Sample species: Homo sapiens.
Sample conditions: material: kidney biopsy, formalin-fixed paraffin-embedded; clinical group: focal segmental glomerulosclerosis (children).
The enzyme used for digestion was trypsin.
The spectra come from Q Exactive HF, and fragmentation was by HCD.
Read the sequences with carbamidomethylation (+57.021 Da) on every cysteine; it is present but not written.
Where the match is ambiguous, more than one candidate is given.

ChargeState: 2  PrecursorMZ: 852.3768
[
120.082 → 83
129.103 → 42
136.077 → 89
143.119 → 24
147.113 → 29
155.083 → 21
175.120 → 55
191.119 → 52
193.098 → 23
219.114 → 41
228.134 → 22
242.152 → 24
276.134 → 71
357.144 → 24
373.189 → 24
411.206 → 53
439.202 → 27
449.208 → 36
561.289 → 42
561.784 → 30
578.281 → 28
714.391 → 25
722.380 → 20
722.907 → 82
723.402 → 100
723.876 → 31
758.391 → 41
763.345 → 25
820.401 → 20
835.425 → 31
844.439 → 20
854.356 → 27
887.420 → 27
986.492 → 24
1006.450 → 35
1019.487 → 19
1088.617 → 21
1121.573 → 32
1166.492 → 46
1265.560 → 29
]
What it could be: {"AFGYVCGGEGQHQFF": "85%"}
PTMs: only the fixed ones
Elemental formula: C78H102N20O22S
Monoisotopic mass: 1702.7198 Da
Precursor error: +11.3 ppm
Intensity explained: 39%
From protein: Disabled homolog 2 (DAB2, P98082)
Position in protein: 133-147
Protein's organism: Homo sapiens
Cleavage: one end was not made by the enzyme
Peak assignments:
[
120.082 → 83 immonium F
129.103 → 42 none
136.077 → 89 immonium Y
143.119 → 24 none
147.113 → 29 none
155.083 → 21 none
175.120 → 55 none
191.119 → 52 a2+
193.098 → 23 none
219.114 → 41 b2+
228.134 → 22 none
242.152 → 24 none
276.134 → 71 b3+
357.144 → 24 none
373.189 → 24 none
411.206 → 53 a4+
439.202 → 27 b4+
449.208 → 36 none
561.289 → 42 none
561.784 → 30 none
578.281 → 28 y4+
714.391 → 25 none
722.380 → 20 none
722.907 → 82 none
723.402 → 100 none
723.876 → 31 none
758.391 → 41 none
763.345 → 25 y6+
820.401 → 20 none
835.425 → 31 none
844.439 → 20 none
854.356 → 27 none
887.420 → 27 none
986.492 → 24 none
1006.450 → 35 y9+
1019.487 → 19 none
1088.617 → 21 none
1121.573 → 32 none
1166.492 → 46 y10+
1265.560 → 29 y11+
]